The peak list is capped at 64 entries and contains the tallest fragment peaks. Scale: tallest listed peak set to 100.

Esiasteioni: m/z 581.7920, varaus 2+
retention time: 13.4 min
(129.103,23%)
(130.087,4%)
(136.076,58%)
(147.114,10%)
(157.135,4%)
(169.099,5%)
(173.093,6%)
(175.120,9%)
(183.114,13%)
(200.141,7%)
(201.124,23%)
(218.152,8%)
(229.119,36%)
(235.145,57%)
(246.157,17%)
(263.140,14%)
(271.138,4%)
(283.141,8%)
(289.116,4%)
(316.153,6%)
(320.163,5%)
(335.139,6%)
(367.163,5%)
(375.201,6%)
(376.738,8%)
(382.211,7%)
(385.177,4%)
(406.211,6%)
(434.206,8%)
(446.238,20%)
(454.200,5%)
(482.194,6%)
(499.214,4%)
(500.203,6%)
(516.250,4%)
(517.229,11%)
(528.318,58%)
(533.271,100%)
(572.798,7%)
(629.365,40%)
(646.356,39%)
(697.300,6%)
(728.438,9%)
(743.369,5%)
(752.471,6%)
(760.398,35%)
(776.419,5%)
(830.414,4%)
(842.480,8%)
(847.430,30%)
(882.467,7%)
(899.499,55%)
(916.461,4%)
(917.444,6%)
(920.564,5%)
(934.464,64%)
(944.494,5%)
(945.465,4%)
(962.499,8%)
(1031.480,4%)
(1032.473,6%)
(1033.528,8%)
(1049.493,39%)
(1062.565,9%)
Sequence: LDSSNLSAEAR (prob. 99%)
Elemental formula: C46H79N15O20
Calculated mass: 1161.5626 Da
Explained intensity: 48%
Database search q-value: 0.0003
Protein: Peptidoglycan-associated lipoprotein (pal, A0A4V0YR22)
Residues: 71-81
Observed mass: 1161.569 Da
Ion assignments:
(129.103,23%) = n/a
(130.087,4%) = n/a
(136.076,58%) = n/a
(147.114,10%) = n/a
(157.135,4%) = n/a
(169.099,5%) = n/a
(173.093,6%) = n/a
(175.120,9%) = y(1)+
(183.114,13%) = n/a
(200.141,7%) = n/a
(201.124,23%) = a(2)+
(218.152,8%) = n/a
(229.119,36%) = b(2)+
(235.145,57%) = n/a
(246.157,17%) = y(2)+
(263.140,14%) = n/a
(271.138,4%) = n/a
(283.141,8%) = n/a
(289.116,4%) = int SSN
(316.153,6%) = b(3)+
(320.163,5%) = n/a
(335.139,6%) = n/a
(367.163,5%) = n/a
(375.201,6%) = y(3)+
(376.738,8%) = n/a
(382.211,7%) = n/a
(385.177,4%) = b(4)-H2O+
(406.211,6%) = n/a
(434.206,8%) = n/a
(446.238,20%) = y(4)+
(454.200,5%) = n/a
(482.194,6%) = n/a
(499.214,4%) = b(5)-H2O+
(500.203,6%) = b(5)-NH3+
(516.250,4%) = n/a
(517.229,11%) = b(5)+
(528.318,58%) = n/a
(533.271,100%) = y(5)+
(572.798,7%) = n/a
(629.365,40%) = n/a
(646.356,39%) = y(6)+
(697.300,6%) = n/a
(728.438,9%) = n/a
(743.369,5%) = y(7)-NH3+
(752.471,6%) = n/a
(760.398,35%) = y(7)+
(776.419,5%) = n/a
(830.414,4%) = n/a
(842.480,8%) = n/a
(847.430,30%) = y(8)+
(882.467,7%) = n/a
(899.499,55%) = n/a
(916.461,4%) = y(9)-H2O+
(917.444,6%) = y(9)-NH3+
(920.564,5%) = n/a
(934.464,64%) = y(9)+
(944.494,5%) = n/a
(945.465,4%) = n/a
(962.499,8%) = n/a
(1031.480,4%) = y(10)-H2O+
(1032.473,6%) = y(10)-NH3+
(1033.528,8%) = n/a
(1049.493,39%) = y(10)+
(1062.565,9%) = n/a

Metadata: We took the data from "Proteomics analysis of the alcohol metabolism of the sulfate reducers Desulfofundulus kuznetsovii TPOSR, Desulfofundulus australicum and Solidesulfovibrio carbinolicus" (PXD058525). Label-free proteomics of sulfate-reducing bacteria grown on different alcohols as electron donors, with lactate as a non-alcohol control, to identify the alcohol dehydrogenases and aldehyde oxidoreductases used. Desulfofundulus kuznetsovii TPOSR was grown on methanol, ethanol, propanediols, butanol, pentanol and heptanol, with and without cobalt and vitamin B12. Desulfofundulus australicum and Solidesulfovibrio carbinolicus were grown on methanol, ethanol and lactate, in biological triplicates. Sample conditions: material: cells; genotype: wild type; treatment: electron donor: ethanol; dose: 20 mM; medium: sulfate basal medium with cobalt and vitamin B12; time: mid-exponential phase. Digested with trypsin. Instrument: Orbitrap Exploris 480 (fragmentation by HCD).